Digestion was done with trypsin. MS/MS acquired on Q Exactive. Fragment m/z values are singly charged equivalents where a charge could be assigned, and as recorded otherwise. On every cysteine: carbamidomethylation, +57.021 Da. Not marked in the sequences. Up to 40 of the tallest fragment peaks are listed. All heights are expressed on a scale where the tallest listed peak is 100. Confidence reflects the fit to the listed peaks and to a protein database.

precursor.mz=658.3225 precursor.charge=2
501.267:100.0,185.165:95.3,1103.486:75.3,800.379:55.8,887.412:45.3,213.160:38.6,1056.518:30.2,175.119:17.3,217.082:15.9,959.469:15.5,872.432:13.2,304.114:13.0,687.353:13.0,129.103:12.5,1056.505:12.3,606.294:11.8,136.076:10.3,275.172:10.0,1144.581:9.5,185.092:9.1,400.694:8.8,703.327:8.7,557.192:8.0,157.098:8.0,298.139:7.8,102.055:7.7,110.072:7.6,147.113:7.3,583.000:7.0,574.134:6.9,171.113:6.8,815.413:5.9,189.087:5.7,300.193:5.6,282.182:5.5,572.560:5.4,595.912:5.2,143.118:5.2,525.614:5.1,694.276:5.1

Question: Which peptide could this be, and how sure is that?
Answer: IVSESPSDPEAGK [confident]

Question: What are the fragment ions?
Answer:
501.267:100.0 y5,185.165:95.3 a2,1103.486:75.3 y11,800.379:55.8 y8,887.412:45.3 y9,213.160:38.6 b2,1056.518:30.2 ?,175.119:17.3 ?,217.082:15.9 internal-SE,959.469:15.5 ?,872.432:13.2 ?,304.114:13.0 internal-SES,687.353:13.0 ?,129.103:12.5 y1-H2O,1056.505:12.3 ?,606.294:11.8 ?,136.076:10.3 ?,275.172:10.0 y3,1144.581:9.5 ?,185.092:9.1 internal-SP,400.694:8.8 y8^2,703.327:8.7 y7,557.192:8.0 ?,157.098:8.0 internal-SP-CO,298.139:7.8 internal-PEA,102.055:7.7 immonium E,110.072:7.6 ?,147.113:7.3 y1,583.000:7.0 ?,574.134:6.9 ?,171.113:6.8 ?,815.413:5.9 ?,189.087:5.7 internal-SE-CO,300.193:5.6 b3,282.182:5.5 b3-H2O,572.560:5.4 ?,595.912:5.2 ?,143.118:5.2 ?,525.614:5.1 ?,694.276:5.1 ?

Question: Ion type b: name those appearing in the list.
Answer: b2 and b3.

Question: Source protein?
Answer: Kinesin, putative (Tb06.26G9.930, Q587A5), residues 254 to 266.

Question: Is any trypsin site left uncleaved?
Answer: No.